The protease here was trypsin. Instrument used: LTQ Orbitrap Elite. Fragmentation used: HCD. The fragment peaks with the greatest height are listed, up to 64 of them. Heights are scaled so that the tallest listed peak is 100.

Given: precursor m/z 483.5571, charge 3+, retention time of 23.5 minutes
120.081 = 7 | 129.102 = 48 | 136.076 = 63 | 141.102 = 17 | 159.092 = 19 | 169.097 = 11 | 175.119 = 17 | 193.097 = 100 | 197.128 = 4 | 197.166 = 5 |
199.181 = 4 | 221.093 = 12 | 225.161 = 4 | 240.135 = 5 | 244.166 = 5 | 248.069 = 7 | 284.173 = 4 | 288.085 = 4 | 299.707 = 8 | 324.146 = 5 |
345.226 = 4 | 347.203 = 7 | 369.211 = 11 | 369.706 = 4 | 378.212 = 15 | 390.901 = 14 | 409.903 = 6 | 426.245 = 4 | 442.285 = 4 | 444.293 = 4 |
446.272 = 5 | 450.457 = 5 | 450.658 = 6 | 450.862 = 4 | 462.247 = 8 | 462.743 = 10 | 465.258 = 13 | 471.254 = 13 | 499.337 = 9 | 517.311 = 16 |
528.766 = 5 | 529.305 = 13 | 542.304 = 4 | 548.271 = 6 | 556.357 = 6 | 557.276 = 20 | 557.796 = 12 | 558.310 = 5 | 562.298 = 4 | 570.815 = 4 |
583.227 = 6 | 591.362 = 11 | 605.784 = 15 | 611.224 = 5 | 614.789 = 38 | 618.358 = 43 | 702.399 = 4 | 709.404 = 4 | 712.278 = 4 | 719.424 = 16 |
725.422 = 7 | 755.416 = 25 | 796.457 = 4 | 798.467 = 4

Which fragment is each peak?
136.076 = imm Y; 159.092 = imm W; 175.119 = y_1; 193.097 = a_2; 221.093 = b_2; 288.085 = int. DGD; 324.146 = int. WH; 347.203 = y_3; 378.212 = y_7++; 446.272 = y_4; 462.247 = y_8-H2O++; 462.743 = y_8-NH3++; 471.254 = y_8++; 517.311 = y_5; 528.766 = y_9++; 548.271 = y_10-H2O++; 557.276 = y_10++; 605.784 = y_11-H2O++; 614.789 = y_11++; 618.358 = y_6; 755.416 = y_7

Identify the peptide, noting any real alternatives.
GYDGDWHTAVATR (0.99)